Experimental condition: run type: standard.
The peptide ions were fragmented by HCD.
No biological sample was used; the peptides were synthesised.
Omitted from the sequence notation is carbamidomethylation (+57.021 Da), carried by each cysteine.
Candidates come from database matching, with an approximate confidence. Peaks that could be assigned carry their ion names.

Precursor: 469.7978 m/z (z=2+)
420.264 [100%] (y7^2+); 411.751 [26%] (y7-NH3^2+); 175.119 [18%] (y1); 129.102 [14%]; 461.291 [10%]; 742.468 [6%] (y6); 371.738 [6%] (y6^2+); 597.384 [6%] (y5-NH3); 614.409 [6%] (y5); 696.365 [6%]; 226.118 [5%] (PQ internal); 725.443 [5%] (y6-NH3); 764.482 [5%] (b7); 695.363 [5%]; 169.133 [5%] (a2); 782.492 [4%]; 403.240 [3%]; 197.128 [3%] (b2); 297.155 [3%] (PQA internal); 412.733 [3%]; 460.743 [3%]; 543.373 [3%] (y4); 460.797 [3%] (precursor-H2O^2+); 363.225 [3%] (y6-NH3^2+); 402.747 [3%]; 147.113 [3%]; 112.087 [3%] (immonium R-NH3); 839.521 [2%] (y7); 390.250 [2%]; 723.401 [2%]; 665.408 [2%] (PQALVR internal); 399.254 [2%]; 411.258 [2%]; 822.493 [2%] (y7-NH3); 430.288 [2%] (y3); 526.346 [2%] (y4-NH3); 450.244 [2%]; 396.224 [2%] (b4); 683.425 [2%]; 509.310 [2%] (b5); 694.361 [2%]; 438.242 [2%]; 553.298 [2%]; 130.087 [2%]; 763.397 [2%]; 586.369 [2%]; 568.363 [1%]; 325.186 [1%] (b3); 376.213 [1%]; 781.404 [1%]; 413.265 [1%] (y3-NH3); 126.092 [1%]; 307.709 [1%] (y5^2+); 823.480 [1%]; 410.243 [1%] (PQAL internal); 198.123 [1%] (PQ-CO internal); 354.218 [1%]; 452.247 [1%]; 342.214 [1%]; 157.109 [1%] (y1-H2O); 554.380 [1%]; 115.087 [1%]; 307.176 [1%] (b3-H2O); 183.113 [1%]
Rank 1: VPQALVRR
P(correct): 99%
Modifications: none | Chemical formula: C41H75N15O10 | Theoretical neutral mass: 937.5821 Da | Explained intensity: 72% | Observed mass: 937.581 Da